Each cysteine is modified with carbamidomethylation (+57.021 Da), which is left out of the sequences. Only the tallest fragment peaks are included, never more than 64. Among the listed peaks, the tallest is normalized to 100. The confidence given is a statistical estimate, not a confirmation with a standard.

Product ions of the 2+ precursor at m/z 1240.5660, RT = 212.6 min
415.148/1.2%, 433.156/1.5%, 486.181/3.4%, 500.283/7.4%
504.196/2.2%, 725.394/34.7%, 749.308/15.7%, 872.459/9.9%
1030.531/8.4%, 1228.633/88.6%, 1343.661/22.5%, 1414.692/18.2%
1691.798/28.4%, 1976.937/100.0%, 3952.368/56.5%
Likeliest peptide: SEDTAPTSGGYADPTSAFPGAPIDR
Estimated probability: 90%
PTMs: none | Formula: C106H158N28O41 | Explained intensity: 82% | Backbone bonds with an ion: 10 of 24 | From protein: Dehydrin (LOC112282923, A9U2L3) | Protein positions: 172-196 | Taxon: Physcomitrium patens | Order taken from the database: S1-T4, P6-S8, G9-Y11, P14-T15, S16-A17, P19-A21, P22-R25
What each peak is: {"1976.94": "y20", "1228.63": "y12", "725.39": "y7", "1691.80": "y17", "1343.66": "y13", "1414.69": "y14", "872.46": "y8", "1030.53": "y10", "500.28": "y4", "486.18": "b5-H2O", "504.20": "b5", "433.16": "b4", "415.15": "b4-H2O"}

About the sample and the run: The sample under study is from Physcomitrium patens. Peptides were generated by digestion with trypsin. What were the spectra measured on? LTQ Orbitrap Velos.